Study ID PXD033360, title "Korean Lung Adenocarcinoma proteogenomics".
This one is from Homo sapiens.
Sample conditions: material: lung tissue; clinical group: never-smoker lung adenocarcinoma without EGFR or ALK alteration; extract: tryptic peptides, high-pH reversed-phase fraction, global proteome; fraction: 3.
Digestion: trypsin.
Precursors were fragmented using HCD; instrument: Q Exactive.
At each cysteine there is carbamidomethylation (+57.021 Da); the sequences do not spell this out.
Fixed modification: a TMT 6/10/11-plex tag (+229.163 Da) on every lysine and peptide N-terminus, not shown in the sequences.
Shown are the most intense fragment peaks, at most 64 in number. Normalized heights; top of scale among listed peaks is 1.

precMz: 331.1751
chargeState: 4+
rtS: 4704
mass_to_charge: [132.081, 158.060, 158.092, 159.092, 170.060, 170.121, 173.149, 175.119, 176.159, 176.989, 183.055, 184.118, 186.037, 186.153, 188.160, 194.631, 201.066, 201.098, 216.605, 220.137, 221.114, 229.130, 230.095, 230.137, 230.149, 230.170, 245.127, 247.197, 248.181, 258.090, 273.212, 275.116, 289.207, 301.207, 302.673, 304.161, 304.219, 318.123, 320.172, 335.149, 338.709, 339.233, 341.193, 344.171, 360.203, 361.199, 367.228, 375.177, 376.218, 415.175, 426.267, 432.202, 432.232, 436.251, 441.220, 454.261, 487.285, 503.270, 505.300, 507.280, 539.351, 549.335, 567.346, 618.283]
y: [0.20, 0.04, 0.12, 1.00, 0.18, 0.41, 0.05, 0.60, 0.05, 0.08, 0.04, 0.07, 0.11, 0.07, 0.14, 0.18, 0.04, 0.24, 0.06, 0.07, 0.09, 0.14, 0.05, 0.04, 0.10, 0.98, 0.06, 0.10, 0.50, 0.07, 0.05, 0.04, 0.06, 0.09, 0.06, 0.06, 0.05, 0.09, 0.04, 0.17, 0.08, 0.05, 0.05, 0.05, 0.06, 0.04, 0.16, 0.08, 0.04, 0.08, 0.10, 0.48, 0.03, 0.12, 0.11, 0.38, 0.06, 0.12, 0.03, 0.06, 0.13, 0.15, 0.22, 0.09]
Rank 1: HSIHWPCR
ID confidence: 99%
Modified residues: only the fixed ones; Error: +0.0 ppm; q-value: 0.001; From protein: X-ray repair cross-complementing protein 5 (XRCC5, P13010); Position in protein: 243-250; Species: Homo sapiens; Measured neutral mass: 1320.671 Da; Residues the ladder does not order: none
Identified fragments: 158.09: y(1)-NH3+, 159.09: immonium W, 175.12: y(1)+, 184.12: b(1)++, 216.61: y(3)++, 230.10: internal PC-CO, 230.17: intact tag, 258.09: internal PC, 318.12: y(2)-NH3+, 335.15: y(2)+, 339.23: a(1)+, 367.23: b(1)+, 415.18: y(3)-NH3+, 426.27: a(2)+, 432.20: y(3)+, 436.25: b(2)-H2O+, 454.26: b(2)+, 539.35: a(3)+, 549.34: b(3)-H2O+, 567.35: b(3)+, 618.28: y(4)+